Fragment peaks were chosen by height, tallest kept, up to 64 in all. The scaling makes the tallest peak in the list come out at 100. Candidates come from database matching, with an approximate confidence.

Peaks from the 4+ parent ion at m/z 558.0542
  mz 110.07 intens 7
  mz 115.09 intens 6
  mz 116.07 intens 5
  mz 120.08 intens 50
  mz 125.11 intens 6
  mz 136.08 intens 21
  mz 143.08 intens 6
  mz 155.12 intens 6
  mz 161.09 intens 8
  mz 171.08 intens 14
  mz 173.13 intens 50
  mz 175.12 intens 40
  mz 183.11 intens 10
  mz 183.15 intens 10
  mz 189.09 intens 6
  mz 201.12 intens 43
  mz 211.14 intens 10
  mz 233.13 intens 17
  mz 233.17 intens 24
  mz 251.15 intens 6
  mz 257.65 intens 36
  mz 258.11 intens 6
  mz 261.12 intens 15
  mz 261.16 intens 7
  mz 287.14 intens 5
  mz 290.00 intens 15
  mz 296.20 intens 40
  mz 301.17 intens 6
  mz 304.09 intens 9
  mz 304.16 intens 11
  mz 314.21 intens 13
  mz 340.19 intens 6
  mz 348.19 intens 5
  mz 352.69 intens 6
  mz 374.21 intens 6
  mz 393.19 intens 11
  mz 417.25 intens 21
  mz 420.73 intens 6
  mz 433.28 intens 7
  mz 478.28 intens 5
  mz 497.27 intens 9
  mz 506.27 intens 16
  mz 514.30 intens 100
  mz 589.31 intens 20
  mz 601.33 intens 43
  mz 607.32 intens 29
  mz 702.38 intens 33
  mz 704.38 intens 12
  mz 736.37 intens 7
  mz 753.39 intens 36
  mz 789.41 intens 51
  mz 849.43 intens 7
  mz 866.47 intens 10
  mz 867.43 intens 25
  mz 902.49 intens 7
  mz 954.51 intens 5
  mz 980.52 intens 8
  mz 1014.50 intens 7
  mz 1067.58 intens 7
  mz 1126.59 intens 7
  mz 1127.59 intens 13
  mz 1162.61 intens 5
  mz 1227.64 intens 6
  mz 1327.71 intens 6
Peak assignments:
175.12	y(1)
304.16	y(2)
417.25	y(3)
514.30	y(4)
257.65	y(4)^2+
601.33	y(5)
301.17	y(5)^2+
702.38	y(6)
789.41	y(7)
902.49	y(8)
1162.61	y(10)
201.12	b(2)
314.21	b(3)
1067.58	b(10)
1327.71	b(12)
287.14	y(2)-NH3
497.27	y(4)-NH3
183.11	b(2)-H2O
296.20	b(3)-H2O
173.13	a(2)
161.09	internal ST-CO
171.08	internal ST-H2O
183.15	internal PL-CO
189.09	internal ST
211.14	internal PL
233.13	internal PY-CO
233.17	internal LF-CO
251.15	internal HL
261.12	internal PY
261.16	internal LF
340.19	internal PLE
348.19	internal SLF
374.21	internal PYL
393.19	internal PGTH
506.27	internal PGTHL
607.32	internal PGTHLT
110.07	imm(H)
120.08	imm(F)
136.08	imm(Y)
Sequence: LSLFPGTHLTPYLSTSPLER
Confidence: 99%
Other possibilities: none in contention
Modifications: none | Molecular formula: C103H161N25O30 | Explained intensity: 77% | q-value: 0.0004 | Taxon: Homo sapiens | Order not shown by the fragments: L1-S2, F4-T10, P11-Y12

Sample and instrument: Sample organism: Homo sapiens. Sample details: strain: SK-LMS-1; material: cell lysate; genotype: HDAC4-GFP expression; treatment: HDAC4-GFP pull-down (GFP-Trap beads); extract: immunoprecipitate, in-gel trypsin digest; method: nano LC-MS/MS, Top20 data-dependent acquisition. The proteins were cleaved with trypsin. Precursors were fragmented using HCD.